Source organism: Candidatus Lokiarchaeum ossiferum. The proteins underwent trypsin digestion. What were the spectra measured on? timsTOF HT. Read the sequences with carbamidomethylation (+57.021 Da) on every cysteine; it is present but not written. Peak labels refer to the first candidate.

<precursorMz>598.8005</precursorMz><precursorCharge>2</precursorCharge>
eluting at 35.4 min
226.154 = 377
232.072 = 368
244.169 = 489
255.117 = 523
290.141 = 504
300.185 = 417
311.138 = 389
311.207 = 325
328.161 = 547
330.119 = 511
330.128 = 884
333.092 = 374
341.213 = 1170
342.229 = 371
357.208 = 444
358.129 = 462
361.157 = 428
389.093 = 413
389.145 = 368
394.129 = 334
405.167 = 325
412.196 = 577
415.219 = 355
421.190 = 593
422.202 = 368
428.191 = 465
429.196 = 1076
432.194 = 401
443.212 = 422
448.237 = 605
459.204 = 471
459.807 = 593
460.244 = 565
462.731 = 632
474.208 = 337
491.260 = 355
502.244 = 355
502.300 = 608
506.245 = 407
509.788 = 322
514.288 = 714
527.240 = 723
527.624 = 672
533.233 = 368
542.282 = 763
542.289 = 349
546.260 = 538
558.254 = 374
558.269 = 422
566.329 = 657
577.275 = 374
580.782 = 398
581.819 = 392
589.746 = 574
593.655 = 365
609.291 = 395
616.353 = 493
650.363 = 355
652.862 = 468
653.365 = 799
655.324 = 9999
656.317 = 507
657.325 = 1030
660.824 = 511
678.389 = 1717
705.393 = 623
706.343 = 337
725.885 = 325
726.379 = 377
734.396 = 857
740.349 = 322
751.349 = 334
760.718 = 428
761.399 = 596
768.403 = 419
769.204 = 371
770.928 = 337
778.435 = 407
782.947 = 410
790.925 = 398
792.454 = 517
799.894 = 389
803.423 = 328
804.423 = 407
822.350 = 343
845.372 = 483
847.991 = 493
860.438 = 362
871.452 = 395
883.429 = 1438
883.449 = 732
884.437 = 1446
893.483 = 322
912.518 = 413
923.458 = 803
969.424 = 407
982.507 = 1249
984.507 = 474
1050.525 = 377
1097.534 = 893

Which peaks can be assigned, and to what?
244.169,y_2+
341.213,y_3+
558.269,y_5+
655.324,y_6+
328.161,y_6++
768.403,y_7+
883.429,y_8+
982.507,y_9+
1097.534,y_10+
429.196,b_4+
542.282,b_5+
226.154,y_2-H2O+
514.288,a_5+
330.128,int DVD
443.212,int DVDL
884.437,y_8+ isotope

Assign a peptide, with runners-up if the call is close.
VDVDLPGCPPK (confidence 0.99)

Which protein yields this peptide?
NADH:ubiquinone oxidoreductase-like 20kDa subunit domain-containing protein (NEF87_001642, A0ABY6HR48), residues 147 to 157.